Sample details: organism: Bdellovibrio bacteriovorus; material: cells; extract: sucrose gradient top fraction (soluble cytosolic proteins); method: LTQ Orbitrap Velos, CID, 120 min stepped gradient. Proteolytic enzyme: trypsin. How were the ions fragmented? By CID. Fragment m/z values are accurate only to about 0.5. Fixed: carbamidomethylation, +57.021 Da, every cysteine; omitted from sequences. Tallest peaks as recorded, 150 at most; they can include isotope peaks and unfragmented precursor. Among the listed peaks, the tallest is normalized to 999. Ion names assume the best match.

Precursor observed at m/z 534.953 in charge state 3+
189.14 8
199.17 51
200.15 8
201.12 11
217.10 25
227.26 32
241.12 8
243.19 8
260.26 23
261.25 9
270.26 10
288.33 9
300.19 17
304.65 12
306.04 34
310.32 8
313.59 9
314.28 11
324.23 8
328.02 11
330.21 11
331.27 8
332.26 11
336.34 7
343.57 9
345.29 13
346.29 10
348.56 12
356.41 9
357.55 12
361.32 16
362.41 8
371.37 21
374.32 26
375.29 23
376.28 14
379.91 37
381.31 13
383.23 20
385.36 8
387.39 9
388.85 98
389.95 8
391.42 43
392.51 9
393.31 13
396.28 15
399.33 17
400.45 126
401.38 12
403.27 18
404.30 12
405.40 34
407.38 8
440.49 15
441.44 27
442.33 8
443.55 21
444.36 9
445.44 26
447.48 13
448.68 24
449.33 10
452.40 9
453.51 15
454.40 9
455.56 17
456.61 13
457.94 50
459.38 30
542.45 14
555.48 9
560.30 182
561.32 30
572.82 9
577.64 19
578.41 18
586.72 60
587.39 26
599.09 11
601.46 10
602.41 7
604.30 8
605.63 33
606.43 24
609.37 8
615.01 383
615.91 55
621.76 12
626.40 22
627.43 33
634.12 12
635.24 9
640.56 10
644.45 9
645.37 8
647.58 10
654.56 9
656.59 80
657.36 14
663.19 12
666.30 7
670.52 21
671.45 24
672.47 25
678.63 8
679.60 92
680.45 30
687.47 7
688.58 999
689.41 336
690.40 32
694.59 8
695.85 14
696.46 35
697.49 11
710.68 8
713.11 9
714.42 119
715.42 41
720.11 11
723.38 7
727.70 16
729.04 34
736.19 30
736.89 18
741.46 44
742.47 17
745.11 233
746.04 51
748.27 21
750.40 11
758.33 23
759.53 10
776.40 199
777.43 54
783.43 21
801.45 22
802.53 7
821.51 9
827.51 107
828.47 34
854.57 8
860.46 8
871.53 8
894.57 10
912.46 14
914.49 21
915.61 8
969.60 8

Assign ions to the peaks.
260.26 → y2+
374.32 → y3+
560.30 → y5+
776.40 → y7+
388.85 → y7++
445.44 → y8++
688.58 → y12++
745.11 → y13++
227.26 → b2+
383.23 → b3+
627.43 → b5+
714.42 → b6+
827.51 → b7+
914.49 → b8+
457.94 → b8++
615.01 → b11++
729.04 → b13++
671.45 → y6-H2O+
696.46 → b6-H2O+
199.17 → a2+
561.32 → y5+ isotope
697.49 → b6-H2O+ isotope
715.42 → b6+ isotope
777.43 → y7+ isotope
828.47 → b7+ isotope
915.61 → b8+ isotope

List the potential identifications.
#1 ILREDSLSEEGNLK | 0.90

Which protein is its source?
Putative amino acid ABC transporter (Bd1349, Q6MNB1, Bdellovibrio bacteriovorus), residues 152 to 165.

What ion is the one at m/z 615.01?
mz=615.01; ion=b11++; description=the first 11 residues (ILREDSLSEEG), charge 2+

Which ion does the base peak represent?
The signal at m/z 688.58 is annotated y12++: the last 12 residues (REDSLSEEGNLK), charge 2+.